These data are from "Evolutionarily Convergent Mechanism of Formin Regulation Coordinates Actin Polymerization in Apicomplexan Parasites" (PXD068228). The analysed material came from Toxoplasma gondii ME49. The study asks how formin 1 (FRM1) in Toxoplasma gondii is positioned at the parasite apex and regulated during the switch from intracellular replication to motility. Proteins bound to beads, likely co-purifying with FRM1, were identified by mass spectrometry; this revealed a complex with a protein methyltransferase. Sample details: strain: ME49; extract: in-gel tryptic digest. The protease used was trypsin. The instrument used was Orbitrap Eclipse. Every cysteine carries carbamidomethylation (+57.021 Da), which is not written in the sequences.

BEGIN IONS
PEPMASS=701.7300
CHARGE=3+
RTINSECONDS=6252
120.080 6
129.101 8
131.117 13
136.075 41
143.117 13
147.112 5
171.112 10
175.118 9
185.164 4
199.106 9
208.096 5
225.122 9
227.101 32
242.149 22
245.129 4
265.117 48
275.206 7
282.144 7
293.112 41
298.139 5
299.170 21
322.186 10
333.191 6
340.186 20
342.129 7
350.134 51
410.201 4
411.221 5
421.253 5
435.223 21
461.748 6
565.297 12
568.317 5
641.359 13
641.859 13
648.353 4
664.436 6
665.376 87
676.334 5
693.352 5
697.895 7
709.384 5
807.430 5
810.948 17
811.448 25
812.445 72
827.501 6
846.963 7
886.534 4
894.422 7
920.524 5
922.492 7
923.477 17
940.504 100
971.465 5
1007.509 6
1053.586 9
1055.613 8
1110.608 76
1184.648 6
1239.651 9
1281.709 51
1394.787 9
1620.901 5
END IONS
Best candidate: LQGLAPELPEDLYYLIKK
Confidence: 99%
Not ruled out: nothing close
Modified residues: none
Precursor mass error: +0.9 ppm
Intensity explained: 30%
Backbone bonds with an ion: 11 of 17
Source protein: Ribosomal protein RPS13 (RPS13, A0A125YSG4)
Location: 77-94
Protein's organism: Toxoplasma gondii
Neutral mass: 2102.168 Da
Residues whose order the peaks leave open: L1-Q2, L4-A5, P6-E7, D11-L12, Y14-I16
What each peak is: y1 +K (147.112), y2 +K (275.206), y5 +YLI (664.436), y6 +Y (827.501), y8 +DL (1055.613), y9 +E (1184.648), y10 +P (1281.709), y10^2 (641.359), y11 +L (1394.787), y11^2 (697.895), y13 +PE (1620.901), y13^2 (810.948), b2 +LQ (242.149), b3 +G (299.170), b7 (709.384), y1-H2O (129.101), b2-NH3 (225.122), b3-NH3 (282.144), int. APE (298.139), int. PEL (340.186), int. PED (342.129), int. LAPE (411.221), Imm-Y (136.075), y10^2 isotope (641.859), y13^2 isotope (811.448)
Further peaks fit a co-eluting peptide: YEGIQFPFVFR [z=2] - y1 (175.118), b2 (293.112), y2 (322.186), b3 (350.134), y3 (421.253), y5 (665.376), y6 (812.445), y7 (940.504), y8 (1053.586), y9 (1110.608), y10 (1239.651)